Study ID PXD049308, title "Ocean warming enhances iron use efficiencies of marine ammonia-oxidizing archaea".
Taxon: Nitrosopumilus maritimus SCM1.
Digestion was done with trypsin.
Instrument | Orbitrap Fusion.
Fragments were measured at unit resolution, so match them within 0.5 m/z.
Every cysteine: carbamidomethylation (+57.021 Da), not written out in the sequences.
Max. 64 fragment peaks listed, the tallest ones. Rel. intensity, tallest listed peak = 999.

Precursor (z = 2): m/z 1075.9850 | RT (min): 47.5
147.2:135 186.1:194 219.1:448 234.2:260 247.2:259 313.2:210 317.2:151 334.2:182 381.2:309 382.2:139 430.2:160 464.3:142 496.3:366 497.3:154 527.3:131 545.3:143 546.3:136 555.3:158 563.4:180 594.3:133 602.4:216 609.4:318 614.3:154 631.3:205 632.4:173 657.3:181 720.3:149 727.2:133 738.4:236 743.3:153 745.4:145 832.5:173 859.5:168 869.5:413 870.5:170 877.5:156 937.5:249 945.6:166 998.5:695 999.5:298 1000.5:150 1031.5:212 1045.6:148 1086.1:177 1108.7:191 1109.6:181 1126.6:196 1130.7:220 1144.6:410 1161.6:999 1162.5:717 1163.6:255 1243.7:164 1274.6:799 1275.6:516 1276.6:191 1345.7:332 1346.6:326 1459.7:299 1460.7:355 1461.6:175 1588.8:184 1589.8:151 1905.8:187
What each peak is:
147.2 → y1
234.2 → y2
381.2 → y3
496.3 → y4
609.4 → y5
738.4 → y6
869.5 → y7
998.5 → y8
1161.6 → y9
1274.6 → y10
1345.7 → y11
1459.7 → y12
1588.8 → y13
247.2 → b2
334.2 → b3
563.4 → b5
877.5 → b8
720.3 → y6-18
1144.6 → y9-17
317.2 → b3-17
430.2 → b4-18
545.3 → b5-18
859.5 → b8-18
219.1 → a2
497.3 → y4 iso1
870.5 → y7 iso1
999.5 → y8 iso1
1162.5 → y9 iso1
1275.6 → y10 iso1
1346.6 → y11 iso1
1589.8 → y13 iso1
Suggested sequence: VFSNDENALYEMELDFSK
Conf.: high, 99%
Elemental formula: C95H139N21O34S | Calculated monoisotopic mass: 2149.9514 Da | Mass error: +1.9 ppm | Bond coverage: 15 of 17 | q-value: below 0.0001 | Residues the ladder does not order: V1-F2, N4-D5